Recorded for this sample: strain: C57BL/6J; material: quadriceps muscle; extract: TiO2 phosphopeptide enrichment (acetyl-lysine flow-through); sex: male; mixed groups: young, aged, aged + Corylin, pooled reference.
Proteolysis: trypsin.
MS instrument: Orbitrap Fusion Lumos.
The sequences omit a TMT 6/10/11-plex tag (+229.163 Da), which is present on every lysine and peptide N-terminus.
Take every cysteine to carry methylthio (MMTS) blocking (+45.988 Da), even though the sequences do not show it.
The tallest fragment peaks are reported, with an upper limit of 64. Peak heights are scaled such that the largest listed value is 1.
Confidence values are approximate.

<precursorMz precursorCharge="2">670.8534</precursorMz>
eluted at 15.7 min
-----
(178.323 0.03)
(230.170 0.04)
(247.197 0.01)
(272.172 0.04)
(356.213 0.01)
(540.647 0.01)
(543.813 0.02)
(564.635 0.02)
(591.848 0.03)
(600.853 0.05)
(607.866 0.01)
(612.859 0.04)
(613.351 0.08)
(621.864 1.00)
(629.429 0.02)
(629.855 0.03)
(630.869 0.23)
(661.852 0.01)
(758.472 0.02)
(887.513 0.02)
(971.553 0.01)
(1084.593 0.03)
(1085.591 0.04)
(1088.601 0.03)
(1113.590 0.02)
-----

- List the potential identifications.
  EGS[Phospho]EKPR
Confidence: very high

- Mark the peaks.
  precursor-H3PO4++ 621.864
intact tag 230.170
y(2) 272.172
y(3) 629.429
y(4) 758.472
precursor-H2O++ 661.852
b(5)-H3PO4 971.553

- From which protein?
  Pleckstrin homology domain-containing family O member 2 (Plekho2, Q8K124), residues 8 to 14.

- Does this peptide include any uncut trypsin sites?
  None were missed.